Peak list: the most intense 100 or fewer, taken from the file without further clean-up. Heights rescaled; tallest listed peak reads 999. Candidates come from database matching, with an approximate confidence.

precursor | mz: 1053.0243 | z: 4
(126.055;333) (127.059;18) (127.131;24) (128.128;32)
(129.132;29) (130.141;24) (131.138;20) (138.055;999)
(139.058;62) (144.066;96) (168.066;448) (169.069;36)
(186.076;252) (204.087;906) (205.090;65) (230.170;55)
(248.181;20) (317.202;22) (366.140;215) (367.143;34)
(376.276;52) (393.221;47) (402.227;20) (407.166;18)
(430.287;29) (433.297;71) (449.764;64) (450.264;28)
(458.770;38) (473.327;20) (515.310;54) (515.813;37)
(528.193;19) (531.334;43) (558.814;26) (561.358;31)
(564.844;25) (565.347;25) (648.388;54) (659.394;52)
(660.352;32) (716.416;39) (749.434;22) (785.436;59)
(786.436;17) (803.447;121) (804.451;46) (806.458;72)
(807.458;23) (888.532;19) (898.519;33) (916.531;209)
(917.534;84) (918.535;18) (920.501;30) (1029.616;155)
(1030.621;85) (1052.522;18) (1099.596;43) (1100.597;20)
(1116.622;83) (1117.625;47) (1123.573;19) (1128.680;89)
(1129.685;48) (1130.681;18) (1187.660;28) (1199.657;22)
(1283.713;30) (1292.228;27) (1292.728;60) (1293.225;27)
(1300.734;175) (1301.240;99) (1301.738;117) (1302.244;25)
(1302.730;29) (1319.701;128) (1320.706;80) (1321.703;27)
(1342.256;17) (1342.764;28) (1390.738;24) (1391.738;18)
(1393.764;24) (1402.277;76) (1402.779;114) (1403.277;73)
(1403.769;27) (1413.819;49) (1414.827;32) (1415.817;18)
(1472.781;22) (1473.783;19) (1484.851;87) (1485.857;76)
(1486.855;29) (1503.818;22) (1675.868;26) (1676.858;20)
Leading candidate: [TMT6plex]-SLTQGSLIVGDLAPVNGTSQGK[TMT6plex] with an N-glycan of about 1607 Da, composition not settled, taking the precursor as the M+2 isotope peak
Estimated confidence: 0.90
Precursor neutral mass: 4208.068 Da
Peak identities: reporter ion (127.131); reporter ion (128.128); reporter ion (129.132); reporter ion (130.141); reporter ion (131.138); HexNAc fragment (138.055); HexNAc fragment 13C (139.058); HexNAc fragment (144.066); HexNAc-2H2O (168.066); HexNAc-2H2O 13C (169.069); HexNAc-H2O (186.076); HexNAc (204.087); HexNAc 13C (205.090); whole tag (230.170); b1 (317.202); HexHexNAc (366.140); HexHexNAc 13C (367.143); y1 (376.276); b2 (430.287); y2 (433.297); Hex2HexNAc (528.193); b3 (531.334); y9(2+) (558.814); y3 (561.358); y4 (648.388); b4 (659.394); b5 (716.416); y5 (749.434); b6-18 (785.436); b6-18 13C (786.436); b6 (803.447); b6 13C (804.451); y6 (806.458); y6 13C (807.458); a7 (888.532); b7-18 (898.519); b7 (916.531); b7 13C (917.534); b7 13C2 (918.535); y7 (920.501); b8 (1029.616); b8 13C (1030.621); precursor(4+) (1052.522); y9-17 (1099.596); y9-17 13C (1100.597); y9 (1116.622); y9 13C (1117.625); b9 (1128.680); b9 13C (1129.685); b9 13C2 (1130.681); y10 (1187.660); b11-17 (1283.713); b11 (1300.734); b11 13C (1301.738); Y1(2+) (1402.277); Y1(2+) 13C (1402.779); Y1(2+) 13C2 (1403.277); Y1(2+) 13C3 (1403.769); b12 (1413.819); b12 13C (1414.827); y13 (1472.781); y13 13C (1473.783); b13 (1484.851); b13 13C (1485.857); b13 13C2 (1486.855); Y2(2+) (1503.818)

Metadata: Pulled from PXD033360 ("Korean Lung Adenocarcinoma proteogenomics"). Sample species: Homo sapiens. Sample details: material: lung tissue; clinical group: never-smoker lung adenocarcinoma without EGFR or ALK alteration; extract: tryptic peptides, high-pH reversed-phase fraction, global proteome; fraction: 2. The proteins had been digested by trypsin. The measurements used Q Exactive as the mass spectrometer and HCD for fragmentation.